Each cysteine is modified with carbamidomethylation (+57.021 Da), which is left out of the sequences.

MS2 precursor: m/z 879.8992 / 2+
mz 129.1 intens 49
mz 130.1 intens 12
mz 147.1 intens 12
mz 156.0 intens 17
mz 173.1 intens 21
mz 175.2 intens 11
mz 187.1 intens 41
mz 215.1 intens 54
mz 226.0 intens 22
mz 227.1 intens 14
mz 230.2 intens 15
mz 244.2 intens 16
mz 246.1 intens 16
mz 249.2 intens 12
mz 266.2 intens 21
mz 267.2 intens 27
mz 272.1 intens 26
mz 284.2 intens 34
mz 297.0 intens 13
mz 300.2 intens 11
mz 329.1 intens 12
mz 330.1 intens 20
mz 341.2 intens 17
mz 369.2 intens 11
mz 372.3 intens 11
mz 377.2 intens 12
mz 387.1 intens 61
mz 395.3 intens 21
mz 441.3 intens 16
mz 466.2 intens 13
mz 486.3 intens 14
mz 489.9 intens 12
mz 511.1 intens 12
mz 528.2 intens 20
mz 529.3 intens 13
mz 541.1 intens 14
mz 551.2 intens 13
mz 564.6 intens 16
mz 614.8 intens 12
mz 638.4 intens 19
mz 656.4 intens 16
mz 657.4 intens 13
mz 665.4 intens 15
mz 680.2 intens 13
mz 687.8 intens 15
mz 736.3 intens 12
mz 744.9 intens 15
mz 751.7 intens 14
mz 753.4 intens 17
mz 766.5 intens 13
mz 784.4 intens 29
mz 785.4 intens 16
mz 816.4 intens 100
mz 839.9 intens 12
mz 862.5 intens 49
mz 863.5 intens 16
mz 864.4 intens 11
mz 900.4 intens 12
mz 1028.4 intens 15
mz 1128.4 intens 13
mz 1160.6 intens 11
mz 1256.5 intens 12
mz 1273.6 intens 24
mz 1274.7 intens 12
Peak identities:
147.1 y1
284.2 y2
528.2 y4
656.4 y5
784.4 y6
1028.4 y8
1273.6 y10
173.1 b2
272.1 b3
387.1 b4
486.3 b5
129.1 y1-H2O
266.2 y2-H2O
267.2 y2-NH3
766.5 y6-H2O
369.2 b4-H2O
244.2 a3
785.4 y6 iso1
1274.7 y10 iso1
Likeliest peptide: GDVDVNMEDKKDEHK
Confidence in the match: very high, 99%
Other possibilities: none found
Mods: none
Elemental formula: C71H115N21O29S
Matched intensity: 35%
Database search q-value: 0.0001
Protein: 1-phosphatidylinositol 4,5-bisphosphate phosphodiesterase gamma-2 (PLCG2, P16885)
Protein's organism: Homo sapiens
Neutral mass: 1757.784 Da
Order not shown by the fragments: G1-D2, N6-M7, E8-D9, D12-E13

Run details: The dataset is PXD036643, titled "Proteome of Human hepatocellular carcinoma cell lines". The sample analysed here came from Homo sapiens. Conditions of this sample: run type: fraction series; strain: HCCLM3; material: cultured cells; health: hepatocellular carcinoma; medium: DMEM with 10% fetal bovine serum; extract: whole-cell lysate tryptic peptides, high-pH reversed-phase fractionated; fraction: 1. The proteins underwent trypsin digestion. Instrument = Q Exactive HF; fragmentation = HCD. Fragments were measured at unit resolution, so match them within 0.5 m/z.